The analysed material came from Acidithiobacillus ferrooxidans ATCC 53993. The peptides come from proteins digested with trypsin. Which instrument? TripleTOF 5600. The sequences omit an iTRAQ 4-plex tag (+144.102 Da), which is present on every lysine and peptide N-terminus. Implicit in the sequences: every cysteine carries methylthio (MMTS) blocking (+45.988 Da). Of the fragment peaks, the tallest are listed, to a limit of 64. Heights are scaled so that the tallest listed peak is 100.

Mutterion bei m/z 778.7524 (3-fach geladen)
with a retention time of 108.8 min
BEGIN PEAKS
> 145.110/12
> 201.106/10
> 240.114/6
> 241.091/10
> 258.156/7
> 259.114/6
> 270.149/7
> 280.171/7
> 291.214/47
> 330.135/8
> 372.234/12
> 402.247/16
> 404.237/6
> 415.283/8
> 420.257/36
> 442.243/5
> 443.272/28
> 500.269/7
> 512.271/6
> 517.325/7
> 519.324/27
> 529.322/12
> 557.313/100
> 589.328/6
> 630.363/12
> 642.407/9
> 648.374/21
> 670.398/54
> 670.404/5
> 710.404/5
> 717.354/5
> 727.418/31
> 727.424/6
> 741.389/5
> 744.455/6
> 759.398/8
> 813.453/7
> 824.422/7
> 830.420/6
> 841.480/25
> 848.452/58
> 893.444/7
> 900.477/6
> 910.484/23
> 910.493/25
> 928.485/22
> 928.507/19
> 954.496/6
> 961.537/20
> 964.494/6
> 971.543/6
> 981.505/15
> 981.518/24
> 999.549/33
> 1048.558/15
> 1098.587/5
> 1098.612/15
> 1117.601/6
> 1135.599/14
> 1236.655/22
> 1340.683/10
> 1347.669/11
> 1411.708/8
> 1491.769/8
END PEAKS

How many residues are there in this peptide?
Number of residues: 20.

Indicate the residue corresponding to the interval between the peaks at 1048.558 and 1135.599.
Gap of 87.041 observed, consistent with residue mass 87.032 for serine (S).

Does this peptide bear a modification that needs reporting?
No reportable modification.

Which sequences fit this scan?
INANIGNSAVTSSIAEEVEK 99%

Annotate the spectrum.
145.11,whole tag
291.21,y1
372.23,b2
402.25,y2-18
415.28,a3
420.26,y2
443.27,b3
519.32,y3
529.32,a4
557.31,b4
630.36,y4-18
642.41,a5
648.37,y4
670.40,b5
710.40,b6-17
727.42,b6
759.40,y5-18
824.42,b7-17
841.48,b7
848.45,y6
910.48,b8-18
928.51,b8
961.54,y7
971.54,a9
981.52,b9-18
999.55,b9
1048.56,y8
1098.61,b10
1117.60,y9-18
1135.60,y9
1236.66,y10

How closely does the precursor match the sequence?
Theory gives m/z 778.7512; the error is then +1.5 ppm.